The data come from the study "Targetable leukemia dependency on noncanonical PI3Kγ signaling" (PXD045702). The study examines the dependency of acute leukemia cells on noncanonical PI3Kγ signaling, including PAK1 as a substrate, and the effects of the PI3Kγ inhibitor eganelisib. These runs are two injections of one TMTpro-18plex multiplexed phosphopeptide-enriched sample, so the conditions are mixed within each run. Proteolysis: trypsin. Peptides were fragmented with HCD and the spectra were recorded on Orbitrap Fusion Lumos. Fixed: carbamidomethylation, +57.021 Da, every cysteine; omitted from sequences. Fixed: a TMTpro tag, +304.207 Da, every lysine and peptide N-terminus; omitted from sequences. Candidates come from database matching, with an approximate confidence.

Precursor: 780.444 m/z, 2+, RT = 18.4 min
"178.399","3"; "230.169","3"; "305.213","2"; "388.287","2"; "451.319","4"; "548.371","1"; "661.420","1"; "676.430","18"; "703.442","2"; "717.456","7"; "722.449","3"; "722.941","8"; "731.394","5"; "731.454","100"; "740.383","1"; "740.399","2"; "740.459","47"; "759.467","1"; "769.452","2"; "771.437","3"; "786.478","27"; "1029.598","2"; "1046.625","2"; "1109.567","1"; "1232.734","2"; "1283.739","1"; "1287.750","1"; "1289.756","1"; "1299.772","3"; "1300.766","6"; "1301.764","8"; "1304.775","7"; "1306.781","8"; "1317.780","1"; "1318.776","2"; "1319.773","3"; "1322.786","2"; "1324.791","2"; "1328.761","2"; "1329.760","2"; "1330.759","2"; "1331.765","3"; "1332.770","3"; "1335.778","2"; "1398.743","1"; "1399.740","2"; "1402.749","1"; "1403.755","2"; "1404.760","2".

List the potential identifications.
LERT[+79.9663]PQK (0.90)

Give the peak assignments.
ion	m/z
y1	451.319
y3	676.430
b3	703.442
b6	1109.567
y4-H3PO4	759.467
b4-H3PO4	786.478
p-H3PO4++	731.454
p-H2O++	771.437
intact tag	305.213

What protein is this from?
Replication factor C subunit 1 (RFC1, P35251), residues 503 to 509.